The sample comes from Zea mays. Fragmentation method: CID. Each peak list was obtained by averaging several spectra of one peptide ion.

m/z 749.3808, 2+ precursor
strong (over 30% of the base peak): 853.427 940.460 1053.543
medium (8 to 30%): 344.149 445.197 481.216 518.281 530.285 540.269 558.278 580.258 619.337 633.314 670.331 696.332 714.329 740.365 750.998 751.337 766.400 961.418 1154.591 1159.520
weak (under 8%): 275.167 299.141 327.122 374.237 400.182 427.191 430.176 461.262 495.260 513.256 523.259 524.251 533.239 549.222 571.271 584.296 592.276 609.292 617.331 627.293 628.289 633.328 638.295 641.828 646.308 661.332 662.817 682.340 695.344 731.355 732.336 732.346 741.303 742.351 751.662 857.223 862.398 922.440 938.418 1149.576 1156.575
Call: TGGQTLSSFTGSVAGK (prob. 99%)
Monoisotopic mass: 1496.7471 Da
Explained intensity: 65%
Bonds covered: 12 of 15
Residues whose order the peaks leave open: T1-G2, A14-K16
Fragment annotation: 940.460 -> y10; 853.427 -> y9; 1053.543 -> y11; 540.269 -> b6-18; 740.365 -> precursor-18(2+); 766.400 -> y8; 445.197 -> b5; 619.337 -> y7; 530.285 -> a6; 558.278 -> b6; 344.149 -> b4; 1154.591 -> y12; 518.281 -> y6; 714.329 -> b8-18; 633.314 -> y13-17(2+); 670.331 -> y14(2+); 275.167 -> y3; 732.346 -> b8; 427.191 -> b5-18; 862.398 -> b9-17; 922.440 -> y10-18; 661.332 -> y14-18(2+); 628.289 -> b7-17; 641.828 -> y13(2+); 627.293 -> b7-18; 461.262 -> y5; 374.237 -> y4; 327.122 -> b4-17